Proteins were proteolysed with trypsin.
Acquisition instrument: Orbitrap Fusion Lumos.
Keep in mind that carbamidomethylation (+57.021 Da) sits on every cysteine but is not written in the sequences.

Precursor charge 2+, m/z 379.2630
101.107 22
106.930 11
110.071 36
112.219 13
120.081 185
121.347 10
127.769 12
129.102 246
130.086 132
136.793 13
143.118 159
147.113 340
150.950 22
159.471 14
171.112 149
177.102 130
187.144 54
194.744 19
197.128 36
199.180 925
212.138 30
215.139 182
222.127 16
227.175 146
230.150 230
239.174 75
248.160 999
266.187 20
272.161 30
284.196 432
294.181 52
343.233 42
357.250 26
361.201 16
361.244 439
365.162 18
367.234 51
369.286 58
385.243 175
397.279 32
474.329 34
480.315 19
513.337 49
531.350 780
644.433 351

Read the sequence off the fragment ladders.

The precursor at m/z 379.2630 with charge 2+ has a neutral mass of 756.511 Da.

The y ions, taken from the C-terminus, build up from water plus a proton (19.018):
y1 147.113: +128.095 = K
y2 248.160: +101.047 = T
y3 361.244: +113.084 = L/I
y4 474.329: +113.085 = L/I
y5 531.350: +57.021 = G
y6 644.433: +113.083 = L/I
Step from the final y ion to the whole peptide (MH+): 113.09 = L/I

Take a proton (1.007) as the start and read the b series from the N-terminus:
b2 227.175: +226.168 = a gap consistent with L/I + L/I
b3 284.196: +57.021 = G
b4 397.279: +113.083 = L/I
Difference between MH+ less water and the last b ion: 342.23 = a gap, left open

It matches LLGIITK, which is 756.511 Da by calculation. The ladders do not distinguish L from I.

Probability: 0.99
Peak assignments:
147.113  y1+
248.160  y2+
361.244  y3+
474.329  y4+
531.350  y5+
644.433  y6+
227.175  b2+
284.196  b3+
397.279  b4+
129.102  y1-H2O+
130.086  y1-NH3+
230.150  y2-H2O+
343.233  y3-H2O+
513.337  y5-H2O+
266.187  b3-H2O+
199.180  a2+
369.286  a4+
143.118  int(LG-CO)
171.112  int(LG)
187.144  int(IT-CO)
197.128  int(IT-H2O)
215.139  int(IT)
385.243  int(GIIT)
101.107  immonium K